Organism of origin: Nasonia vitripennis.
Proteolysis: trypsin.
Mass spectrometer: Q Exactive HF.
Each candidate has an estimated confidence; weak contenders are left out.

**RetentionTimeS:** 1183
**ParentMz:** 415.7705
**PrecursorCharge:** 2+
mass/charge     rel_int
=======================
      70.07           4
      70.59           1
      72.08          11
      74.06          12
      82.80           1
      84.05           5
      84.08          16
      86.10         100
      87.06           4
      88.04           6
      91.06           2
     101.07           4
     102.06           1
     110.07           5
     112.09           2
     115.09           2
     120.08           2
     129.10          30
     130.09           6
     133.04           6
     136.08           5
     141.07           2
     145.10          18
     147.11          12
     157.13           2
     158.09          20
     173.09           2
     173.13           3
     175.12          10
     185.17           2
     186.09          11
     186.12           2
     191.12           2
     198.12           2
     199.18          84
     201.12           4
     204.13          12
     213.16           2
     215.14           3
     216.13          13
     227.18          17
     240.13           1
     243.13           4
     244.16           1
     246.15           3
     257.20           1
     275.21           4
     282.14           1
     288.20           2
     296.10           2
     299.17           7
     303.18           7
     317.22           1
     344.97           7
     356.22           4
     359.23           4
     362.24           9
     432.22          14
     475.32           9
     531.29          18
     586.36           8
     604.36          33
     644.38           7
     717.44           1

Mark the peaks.
* 84.05 = imm. E-H2O
* 84.08 = imm. K-NH3
* 86.10 = imm. L/I
* 102.06 = imm. E
* 129.10 = y1-H2O
* 130.09 = y1-NH3
* 147.11 = y1
* 173.13 = LS-CO internal
* 198.12 = SK-H2O internal
* 199.18 = a2
* 201.12 = LS internal
* 215.14 = IE-CO internal
* 216.13 = SK internal
* 227.18 = b2
* 243.13 = IE internal
* 257.20 = y2-H2O
* 275.21 = y2
* 356.22 = b3
* 359.23 = y6^2
* 362.24 = y3
* 475.32 = y4
* 586.36 = y5-H2O
* 604.36 = y5
* 717.44 = y6

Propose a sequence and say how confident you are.
LIELSKK
Posterior probability: 90%
Other possibilities: LLELSKK (5%)
I/L variants: identical fragment masses.

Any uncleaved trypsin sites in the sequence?
The number of missed sites is 1: after K6.

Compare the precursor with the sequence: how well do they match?
Computed m/z 415.7709, giving -1.0 ppm error.

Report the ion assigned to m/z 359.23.
m/z 359.23 is due to y6^2, that is, the last 6 residues (IELSKK), charge 2+.